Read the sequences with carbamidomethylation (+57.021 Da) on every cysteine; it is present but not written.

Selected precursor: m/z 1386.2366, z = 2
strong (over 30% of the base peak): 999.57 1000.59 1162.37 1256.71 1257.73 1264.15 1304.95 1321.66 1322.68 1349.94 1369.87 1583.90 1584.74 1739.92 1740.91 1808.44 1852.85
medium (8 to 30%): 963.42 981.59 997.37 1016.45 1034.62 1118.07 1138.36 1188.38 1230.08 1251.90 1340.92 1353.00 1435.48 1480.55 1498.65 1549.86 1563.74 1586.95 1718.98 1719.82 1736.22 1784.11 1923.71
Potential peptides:
  GNLTNSM[Oxidation]NALGVDVLTGVGTLVGPQTVK	probable
Modified residues: oxidation on M7
Formula: C118H203N33O41S
Calculated mass: 2770.4535 Da
Precursor error: +1.9 ppm
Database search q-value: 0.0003
Protein match: FAD/NAD(P)-binding domain-containing protein (KP509_32G036500, A0A8T2QT29)
Protein positions: 177-204
Observed mass: 2770.459 Da
Peaks accounted for: y10-H2O = 981.59, y10 = 999.57, y10 13C = 1000.59, y13 = 1256.71, y14 = 1369.87, b15-NH3 = 1498.65, y16 = 1583.90, y18 = 1739.92, y18 13C = 1740.91

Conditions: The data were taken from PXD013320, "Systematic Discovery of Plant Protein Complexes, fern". Taxonomy: Ceratopteris richardii. Sample conditions: run type: fraction series; material: frond extract; extract: native extract, size exclusion chromatography. Cleavage enzyme: trypsin. Measurements were performed with Orbitrap Fusion as the instrument. Fragment tolerance: 0.5 m/z.